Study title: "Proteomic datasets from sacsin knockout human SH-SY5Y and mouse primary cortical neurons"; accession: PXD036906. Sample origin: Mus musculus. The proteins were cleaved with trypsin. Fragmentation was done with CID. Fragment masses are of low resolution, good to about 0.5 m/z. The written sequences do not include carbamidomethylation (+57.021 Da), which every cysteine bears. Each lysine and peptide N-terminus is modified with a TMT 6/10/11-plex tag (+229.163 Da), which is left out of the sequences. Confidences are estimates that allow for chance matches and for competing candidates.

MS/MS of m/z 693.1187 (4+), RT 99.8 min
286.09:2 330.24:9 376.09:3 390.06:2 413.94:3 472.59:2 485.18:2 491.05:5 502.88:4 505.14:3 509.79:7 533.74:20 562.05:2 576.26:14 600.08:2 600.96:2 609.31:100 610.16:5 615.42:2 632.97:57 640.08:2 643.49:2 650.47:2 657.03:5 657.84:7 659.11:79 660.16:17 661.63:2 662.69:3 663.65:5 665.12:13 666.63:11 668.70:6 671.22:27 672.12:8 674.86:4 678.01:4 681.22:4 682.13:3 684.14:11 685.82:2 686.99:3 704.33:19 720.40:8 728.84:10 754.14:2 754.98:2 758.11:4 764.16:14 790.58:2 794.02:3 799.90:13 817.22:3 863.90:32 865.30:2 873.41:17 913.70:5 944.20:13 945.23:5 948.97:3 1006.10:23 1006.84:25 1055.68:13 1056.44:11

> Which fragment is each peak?
390.06: y3 +SQR | 491.05: y4 +T | 562.05: y5 +A | 659.11: y6 +P | 330.24: y6++ | 758.11: y7 +V | 873.41: y8 +D | 944.20: y9 +A | 665.12: b9++ | 728.84: b10++ +Q | 764.16: b11++ +A | 799.90: b12++ +A | 863.90: b13++ +Q | 948.97: b15++ +VA | 1006.84: b16++ +D | 1055.68: b17++ +V | 660.16: y6 isotope | 945.23: y9 isotope

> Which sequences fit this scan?
FTFHLEPQVQAAQVADVPATSQR, 99%

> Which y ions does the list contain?
y3, y4, y5, y6, y7, y8 and y9.

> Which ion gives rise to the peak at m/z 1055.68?
m/z: 1055.68 | Ion: b17++ | Description: the first 17 residues (FTFHLEPQVQAAQVADV), charge 2+